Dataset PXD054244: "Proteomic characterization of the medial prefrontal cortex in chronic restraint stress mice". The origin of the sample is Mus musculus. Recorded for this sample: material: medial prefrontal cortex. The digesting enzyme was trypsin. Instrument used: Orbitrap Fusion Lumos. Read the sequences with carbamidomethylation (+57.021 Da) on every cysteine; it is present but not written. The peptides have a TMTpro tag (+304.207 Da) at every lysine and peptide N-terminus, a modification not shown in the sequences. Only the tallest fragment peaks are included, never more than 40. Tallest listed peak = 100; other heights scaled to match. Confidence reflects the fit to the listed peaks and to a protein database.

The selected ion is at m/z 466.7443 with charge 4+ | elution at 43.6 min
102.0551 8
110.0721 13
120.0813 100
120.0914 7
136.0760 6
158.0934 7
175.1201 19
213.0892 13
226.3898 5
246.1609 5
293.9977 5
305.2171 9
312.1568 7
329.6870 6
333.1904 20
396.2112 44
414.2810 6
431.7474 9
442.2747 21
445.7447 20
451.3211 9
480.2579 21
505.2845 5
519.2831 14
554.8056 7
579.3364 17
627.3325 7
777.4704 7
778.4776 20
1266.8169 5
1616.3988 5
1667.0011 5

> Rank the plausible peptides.
1. HHPDVFAEFFSAR 99%

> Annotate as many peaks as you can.
175.1201 y1; 246.1609 y2; 333.1904 y3; 480.2579 y4; 627.3325 y5; 442.2747 b1; 579.3364 b2; 396.2112 b4(2+); 445.7447 b5(2+); 519.2831 b6(2+); 554.8056 b7(2+); 158.0934 y1-NH3; 329.6870 b3-H2O(2+); 414.2810 a1; 213.0892 int(PD); 312.1568 int(PDV); 102.0551 imm E; 110.0721 imm H; 120.0813 imm F; 305.2171 whole tag

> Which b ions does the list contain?
b1, b2, b4, b5, b6 and b7.

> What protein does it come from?
ubiquitinyl hydrolase 1 (Usp35, M0QWN7), residues 71 to 83.